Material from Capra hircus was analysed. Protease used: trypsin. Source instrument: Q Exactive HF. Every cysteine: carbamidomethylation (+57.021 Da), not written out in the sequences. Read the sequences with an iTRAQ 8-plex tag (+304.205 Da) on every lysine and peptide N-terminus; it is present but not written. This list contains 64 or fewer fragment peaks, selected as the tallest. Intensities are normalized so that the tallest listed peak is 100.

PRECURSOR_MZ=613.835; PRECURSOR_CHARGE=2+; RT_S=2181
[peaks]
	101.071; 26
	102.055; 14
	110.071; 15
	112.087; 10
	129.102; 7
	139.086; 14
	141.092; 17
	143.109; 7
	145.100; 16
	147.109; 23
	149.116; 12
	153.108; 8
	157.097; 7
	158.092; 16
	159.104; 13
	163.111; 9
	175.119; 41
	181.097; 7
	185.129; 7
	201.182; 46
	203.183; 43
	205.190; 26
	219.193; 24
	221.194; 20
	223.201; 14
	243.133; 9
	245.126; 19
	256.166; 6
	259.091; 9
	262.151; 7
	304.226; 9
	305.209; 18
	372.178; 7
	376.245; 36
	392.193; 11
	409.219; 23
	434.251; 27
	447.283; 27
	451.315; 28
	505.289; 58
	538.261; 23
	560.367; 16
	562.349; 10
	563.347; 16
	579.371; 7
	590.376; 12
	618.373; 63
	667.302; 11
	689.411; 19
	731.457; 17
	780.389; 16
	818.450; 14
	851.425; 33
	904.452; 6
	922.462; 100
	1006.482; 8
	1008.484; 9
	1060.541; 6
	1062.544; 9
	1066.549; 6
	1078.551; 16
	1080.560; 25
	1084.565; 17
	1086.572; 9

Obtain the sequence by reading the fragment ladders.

Precursor m/z 613.835 at 2+ works out to 1225.655 Da neutral mass.

Beginning at water plus a proton (19.018), read the y ions from the C-terminus:
y1 175.119: +156.101 = R
y2 262.151: +87.032 = S
y3 409.219: +147.068 = F
y4 538.261: +129.042 = E
y5 667.302: +129.041 = E
y6 780.389: +113.087 = L/I
y7 851.425: +71.036 = A
Spacing between the final y ion and MH+: 375.24 = A with the terminal +304.21

The b series goes from the N-terminus, and its starting value is a proton (1.007):
b1 376.245: +375.238 = A with the terminal +304.21
b2 447.283: +71.038 = A
b3 560.367: +113.084 = L/I
b4 689.411: +129.044 = E
b5 818.450: +129.039 = E
Going from the last b ion to the whole peptide (MH+ minus water): 390.20 = a gap that this step does not resolve

The matching sequence is AALEEFSR, which has a calculated mass of 1225.661 Da. The steps do not tell L from I, so the letters chosen there are not shown by the ladders.

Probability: 99%
Assignments:
y1: 175.119
y2: 262.151
y3: 409.219
y4: 538.261
y5: 667.302
y6: 780.389
y7: 851.425
b1: 376.245
b2: 447.283
b3: 560.367
b4: 689.411
b5: 818.450
y1-NH3: 158.092
y2-NH3: 245.126
y3-NH3: 392.193
internal LEE: 372.178
E immonium: 102.055
R-NH3 immonium: 112.087
intact tag: 305.209